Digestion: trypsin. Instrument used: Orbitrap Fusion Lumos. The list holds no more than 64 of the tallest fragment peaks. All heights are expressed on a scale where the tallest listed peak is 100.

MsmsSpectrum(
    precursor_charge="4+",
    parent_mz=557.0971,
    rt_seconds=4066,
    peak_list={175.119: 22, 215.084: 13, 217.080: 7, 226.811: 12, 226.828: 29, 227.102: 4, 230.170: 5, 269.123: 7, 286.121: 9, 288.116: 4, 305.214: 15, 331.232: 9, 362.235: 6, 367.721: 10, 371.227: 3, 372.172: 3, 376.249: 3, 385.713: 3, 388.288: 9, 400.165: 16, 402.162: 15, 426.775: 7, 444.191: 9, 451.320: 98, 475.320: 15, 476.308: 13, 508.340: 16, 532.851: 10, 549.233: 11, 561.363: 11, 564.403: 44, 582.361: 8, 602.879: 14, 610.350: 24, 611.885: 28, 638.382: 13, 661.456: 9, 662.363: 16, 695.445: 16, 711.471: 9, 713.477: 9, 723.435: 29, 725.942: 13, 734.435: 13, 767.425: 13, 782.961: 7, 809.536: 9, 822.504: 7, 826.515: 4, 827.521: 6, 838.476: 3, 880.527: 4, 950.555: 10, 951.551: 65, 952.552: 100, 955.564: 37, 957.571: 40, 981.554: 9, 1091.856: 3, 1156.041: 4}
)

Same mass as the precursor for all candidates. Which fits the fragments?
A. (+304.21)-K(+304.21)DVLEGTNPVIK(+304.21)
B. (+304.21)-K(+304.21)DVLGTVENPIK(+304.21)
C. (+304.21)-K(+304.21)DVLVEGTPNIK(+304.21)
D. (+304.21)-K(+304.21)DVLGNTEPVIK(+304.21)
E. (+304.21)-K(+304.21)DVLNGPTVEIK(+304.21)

Option B. Compare the matched b and y ions: 5 for A, 11 for B, 6 for C, 6 for D and 5 for E.

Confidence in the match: 99%
Matched peaks: 305.214 [tag ion], 331.232 [y3^2], 371.227 [internal-VLGT], 426.775 [b2^2], 451.320 [y1], 476.308 [b3^2], 532.851 [b4^2], 561.363 [b5^2], 564.403 [y2], 602.879 [b6-H2O^2], 611.885 [b6^2], 661.456 [y3], 725.942 [b8^2], 782.961 [b9^2]
Further peaks fit a co-eluting peptide: (+304.21)-GTFLVNPEGK(+304.21) [z=3] - 508.340 [y2], 610.350 [b3], 723.435 [b4], 734.435 [y4], 822.504 [b5]